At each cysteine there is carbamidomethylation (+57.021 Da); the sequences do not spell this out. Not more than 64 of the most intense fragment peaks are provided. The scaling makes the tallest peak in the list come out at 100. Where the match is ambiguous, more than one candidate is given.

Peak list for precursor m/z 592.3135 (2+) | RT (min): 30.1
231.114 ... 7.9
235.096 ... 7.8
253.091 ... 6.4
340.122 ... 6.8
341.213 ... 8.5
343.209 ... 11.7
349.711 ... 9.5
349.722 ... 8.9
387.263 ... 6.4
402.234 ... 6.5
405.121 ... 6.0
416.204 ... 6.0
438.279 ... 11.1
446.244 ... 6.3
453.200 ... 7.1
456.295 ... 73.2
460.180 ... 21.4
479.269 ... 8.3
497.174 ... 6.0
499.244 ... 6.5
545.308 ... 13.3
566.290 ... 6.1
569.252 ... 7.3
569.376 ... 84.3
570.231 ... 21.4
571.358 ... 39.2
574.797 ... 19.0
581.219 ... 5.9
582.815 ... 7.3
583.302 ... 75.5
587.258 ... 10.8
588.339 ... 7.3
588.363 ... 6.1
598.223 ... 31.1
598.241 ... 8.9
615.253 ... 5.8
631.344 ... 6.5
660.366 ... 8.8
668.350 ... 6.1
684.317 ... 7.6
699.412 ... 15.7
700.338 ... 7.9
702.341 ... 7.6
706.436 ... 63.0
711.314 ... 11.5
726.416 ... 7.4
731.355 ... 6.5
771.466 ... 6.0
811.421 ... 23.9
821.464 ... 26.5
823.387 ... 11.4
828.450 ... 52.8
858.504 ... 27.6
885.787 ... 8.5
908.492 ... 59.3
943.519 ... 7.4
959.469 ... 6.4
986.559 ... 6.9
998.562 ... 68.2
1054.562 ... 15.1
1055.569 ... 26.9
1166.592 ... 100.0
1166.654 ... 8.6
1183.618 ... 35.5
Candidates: {"QFSDHIIAPR": "99%"}
Modified residues: none
Precursor error: -1.8 ppm
Cleavages seen: 7 of 9
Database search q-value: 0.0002
Protein match: Metal-binding protein ZinT (zinT, P76344)
Protein positions: 163-172
Precursor neutral mass: 1182.612 Da
Termini: one end was not made by the enzyme
Fragment assignments: 569.376: y5, 456.295: y4, 706.436: y6, 908.492: y8, 1183.618: precursor, 598.223: b5-NH3, 1055.569: y9, 821.464: y7, 460.180: b4-H2O, 343.209: y3, 711.314: b6-NH3, 587.258: a5, 402.234: y7-H2O²⁺, 253.091: internal DH, 446.244: y8-NH3²⁺, 615.253: b5

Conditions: The study's record names Saccharomyces cerevisiae and Escherichia coli str. K-12 substr. W3110. The sample: extract: newly synthesised protein eluate (amino acid-blocked streptavidin beads). Proteins were subjected to digestion with trypsin. Instrument | Bruker Daltonics timsTOF series.